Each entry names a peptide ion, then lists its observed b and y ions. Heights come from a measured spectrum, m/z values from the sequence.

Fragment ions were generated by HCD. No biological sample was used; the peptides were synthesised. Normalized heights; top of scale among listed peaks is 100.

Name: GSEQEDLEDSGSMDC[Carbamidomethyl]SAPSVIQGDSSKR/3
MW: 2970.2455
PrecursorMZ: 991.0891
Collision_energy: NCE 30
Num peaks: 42
145.061 5 b2
175.119 15 y1
274.103 7 b3
303.214 3 y2
389.196 2 y7^2+
390.246 4 y3
402.162 7 b4
445.738 6 y8^2+
477.278 31 y4
495.272 2 y9^2+
531.205 7 b5
538.788 2 y10^2+
587.315 33 y11^2+
592.305 6 y5
622.833 5 y12^2+
646.231 5 b6
649.326 41 y6
666.349 1 y13^2+
746.365 6 y14^2+
759.316 5 b7
777.385 46 y7
803.878 2 y15^2+
869.398 2 y16^2+
888.358 3 b8
890.469 43 y8
912.914 2 y17^2+
941.425 5 y18^2+
984.941 9 y19^2+
989.537 11 y9
1003.385 1 b9
1042.455 10 y20^2+
1076.569 11 y10
1106.976 9 y21^2+
1163.518 7 y22^2+
1173.622 100 y11
1221.031 7 y23^2+
1244.659 14 y12
1285.553 4 y24^2+
1331.691 11 y13
1491.722 8 y14
1606.749 4 y15
1737.789 2 y16

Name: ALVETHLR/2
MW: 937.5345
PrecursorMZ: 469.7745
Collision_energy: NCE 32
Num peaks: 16
175.119 18 y1
185.128 55 b2
263.658 7 y4^2+
284.197 7 b3
288.203 9 y2
328.180 5 y5^2+
377.714 31 y6^2+
413.239 1 b4
425.262 14 y3
434.256 9 y7^2+
526.310 49 y4
651.346 1 b6
655.352 90 y5
754.421 100 y6
764.430 2 b7
867.505 3 y7

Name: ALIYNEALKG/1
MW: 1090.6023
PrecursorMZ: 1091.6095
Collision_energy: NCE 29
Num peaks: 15
185.128 25 b2
204.134 21 y2
298.213 63 b3
317.218 14 y3
388.255 33 y4
461.276 19 b4
517.298 34 y5
575.319 19 b5
631.341 37 y6
704.361 74 b6
775.398 100 b7
794.404 44 y7
888.483 39 b8
907.488 14 y8
1016.578 6 b9

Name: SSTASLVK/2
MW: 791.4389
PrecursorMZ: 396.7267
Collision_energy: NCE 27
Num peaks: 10
147.113 49 y1
175.071 40 b2
246.181 22 y2
309.695 3 y6^2+
353.211 2 y7^2+
359.265 7 y3
446.297 34 y4
517.334 52 y5
618.382 100 y6
705.414 24 y7

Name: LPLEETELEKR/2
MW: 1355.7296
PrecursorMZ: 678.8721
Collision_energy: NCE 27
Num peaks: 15
175.119 9 y1
211.144 14 b2
303.214 12 y2
324.228 5 b3
453.271 5 b4
517.262 10 y8^2+
573.804 13 y9^2+
622.330 100 y10^2+
674.383 5 y5
775.431 11 y6
904.473 16 y7
1033.516 22 y8
1054.530 2 b9
1146.600 18 y9
1243.653 3 y10